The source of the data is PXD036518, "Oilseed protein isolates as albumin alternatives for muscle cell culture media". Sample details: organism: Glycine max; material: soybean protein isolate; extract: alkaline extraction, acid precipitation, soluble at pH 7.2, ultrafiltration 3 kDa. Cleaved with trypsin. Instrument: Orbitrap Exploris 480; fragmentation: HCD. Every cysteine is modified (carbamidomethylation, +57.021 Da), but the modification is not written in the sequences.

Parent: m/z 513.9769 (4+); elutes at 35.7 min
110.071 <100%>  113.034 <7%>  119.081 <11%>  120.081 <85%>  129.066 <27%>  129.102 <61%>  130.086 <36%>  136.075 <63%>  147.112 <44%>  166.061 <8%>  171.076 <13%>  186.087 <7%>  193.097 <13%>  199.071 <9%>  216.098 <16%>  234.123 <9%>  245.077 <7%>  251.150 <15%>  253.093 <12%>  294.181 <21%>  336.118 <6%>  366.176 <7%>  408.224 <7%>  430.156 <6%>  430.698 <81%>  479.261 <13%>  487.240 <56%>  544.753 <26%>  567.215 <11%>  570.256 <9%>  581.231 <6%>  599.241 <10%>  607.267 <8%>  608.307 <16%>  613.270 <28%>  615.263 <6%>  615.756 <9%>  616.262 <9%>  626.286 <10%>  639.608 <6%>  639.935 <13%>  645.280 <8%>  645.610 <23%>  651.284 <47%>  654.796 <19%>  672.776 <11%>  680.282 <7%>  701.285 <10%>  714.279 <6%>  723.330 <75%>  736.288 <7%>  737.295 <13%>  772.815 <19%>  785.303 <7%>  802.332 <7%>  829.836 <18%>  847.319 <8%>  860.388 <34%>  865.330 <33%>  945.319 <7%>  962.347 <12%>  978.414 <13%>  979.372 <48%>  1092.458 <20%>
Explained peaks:
y1 +K	147.112
y2 +F	294.181
y3 +N	408.224
y4 +A	479.261
y5 +E	608.307
y6 +D	723.330
y7 +H	860.388
y7++	430.698
y8++ +L	487.240
y9++ +D	544.753
y10++ +Y	626.286
y11++ +G	654.796
y14+++ +RDE	570.256
y15+++ +E	613.270
y16+++ +N	651.284
b2 +TN	216.098
b5 +ERD	616.262
b7 +EG	802.332
y1-H2O	129.102
y1-NH3	130.086
b2-NH3	199.071
b5-NH3	599.241
b7-NH3	785.303
internal-AN	186.087
internal-DE	245.077
internal-LH	251.150
internal-HD	253.093
internal-GYD	336.118
internal-DLH	366.176
internal-DEAN	430.156
immonium H	110.071
immonium F	120.081
immonium Y	136.075
Peptide matches: {"TNERDEGYDLHDEANFK": "99%"}
Mods: none
Monoisotopic mass: 2051.8821 Da
Precursor error: -1.7 ppm
Share of listed intensity explained: 70%
Bond coverage: 15 of 16
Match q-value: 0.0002
Neutral mass: 2051.878 Da
Order not fixed by the main ion series: R4-D5